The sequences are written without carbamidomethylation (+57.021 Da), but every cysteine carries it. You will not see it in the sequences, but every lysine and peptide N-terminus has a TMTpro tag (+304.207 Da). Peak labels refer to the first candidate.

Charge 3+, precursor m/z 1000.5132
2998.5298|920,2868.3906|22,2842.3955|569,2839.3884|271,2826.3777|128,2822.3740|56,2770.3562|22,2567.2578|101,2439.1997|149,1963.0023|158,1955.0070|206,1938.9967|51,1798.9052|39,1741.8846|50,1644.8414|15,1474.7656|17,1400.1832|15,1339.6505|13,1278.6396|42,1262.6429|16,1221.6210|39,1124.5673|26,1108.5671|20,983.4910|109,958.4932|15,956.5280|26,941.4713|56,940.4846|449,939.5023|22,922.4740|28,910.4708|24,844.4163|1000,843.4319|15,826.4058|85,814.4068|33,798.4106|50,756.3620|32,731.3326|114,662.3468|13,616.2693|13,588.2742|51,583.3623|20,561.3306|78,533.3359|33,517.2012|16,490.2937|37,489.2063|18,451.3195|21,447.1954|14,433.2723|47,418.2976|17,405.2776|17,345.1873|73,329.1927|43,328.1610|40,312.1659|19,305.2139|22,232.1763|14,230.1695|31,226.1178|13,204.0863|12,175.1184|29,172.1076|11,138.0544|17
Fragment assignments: 1955.0070 -> y21; 2439.1997 -> y27; 2567.2578 -> y29; 561.3306 -> b3; 345.1873 -> y3; 1741.8846 -> y19; 433.2723 -> b1; 1278.6396 -> y14; 328.1610 -> y3-NH3; 1221.6210 -> y13; 1798.9052 -> y20; 490.2937 -> b2; 814.4068 -> y18-NH3++; 533.3359 -> a3; 756.3620 -> y8; 175.1184 -> y1; 1124.5673 -> y12; 305.2139 -> whole tag; 1474.7656 -> y16; 405.2776 -> a1; 1644.8414 -> y18
Ranking:
1. QGAPGASGDRGPP[Oxidation]GPVGPPGLTGPAGEP[Oxidation]GR | 35%
2. something else | 65%
Neutral mass: 2998.518 Da

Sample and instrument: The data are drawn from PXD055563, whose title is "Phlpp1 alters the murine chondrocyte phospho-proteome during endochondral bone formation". Origin (species): Mus musculus. Conditions of this sample: material: chondrocytes; extract: total protein (unenriched); fraction: 08. Protease for the digest: trypsin. The experiment used Orbitrap Fusion Lumos as its mass spectrometer.